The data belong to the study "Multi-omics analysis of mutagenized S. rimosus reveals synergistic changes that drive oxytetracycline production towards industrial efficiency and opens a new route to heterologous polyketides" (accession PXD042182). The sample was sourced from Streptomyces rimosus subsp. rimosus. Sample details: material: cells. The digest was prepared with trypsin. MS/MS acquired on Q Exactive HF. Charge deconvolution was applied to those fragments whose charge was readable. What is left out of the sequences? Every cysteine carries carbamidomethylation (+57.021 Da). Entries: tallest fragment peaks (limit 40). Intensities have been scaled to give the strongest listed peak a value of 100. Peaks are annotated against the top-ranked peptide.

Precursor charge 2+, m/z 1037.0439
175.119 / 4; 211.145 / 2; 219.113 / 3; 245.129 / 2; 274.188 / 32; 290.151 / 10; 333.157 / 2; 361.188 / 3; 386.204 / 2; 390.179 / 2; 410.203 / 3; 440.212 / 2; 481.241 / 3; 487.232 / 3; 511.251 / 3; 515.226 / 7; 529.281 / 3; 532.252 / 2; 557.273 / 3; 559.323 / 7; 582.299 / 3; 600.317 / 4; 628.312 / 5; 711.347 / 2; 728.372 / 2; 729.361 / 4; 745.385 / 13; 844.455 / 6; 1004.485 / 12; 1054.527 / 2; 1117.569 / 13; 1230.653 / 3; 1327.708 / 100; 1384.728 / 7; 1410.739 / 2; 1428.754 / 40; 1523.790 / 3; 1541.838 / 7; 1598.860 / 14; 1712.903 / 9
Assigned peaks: 175.119 y1; 211.145 PI internal; 219.113 AF internal; 274.188 y2; 290.151 b3; 333.157 FAN internal; 361.188 b4; 386.204 NGLT internal; 390.179 FANG internal; 515.226 b6-17; 532.252 b6; 559.323 y5; 628.312 b7-17; 728.372 b8-18; 729.361 b8-17; 745.385 y7; 844.455 y8; 1004.485 y9; 1117.569 y10; 1230.653 y11; 1327.708 y12; 1410.739 y13-18; 1428.754 y13; 1541.838 y14; 1598.860 y15; 1712.903 y16
First choice: AAFANGLTPILCVGEGLDVR, 99%
PTMs: only the fixed ones
Formula: C91H149N25O28S
Calculated mass: 2072.0725 Da
Error: +0.4 ppm
Share of listed intensity explained: 87%
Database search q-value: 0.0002
Neutral mass: 2072.073 Da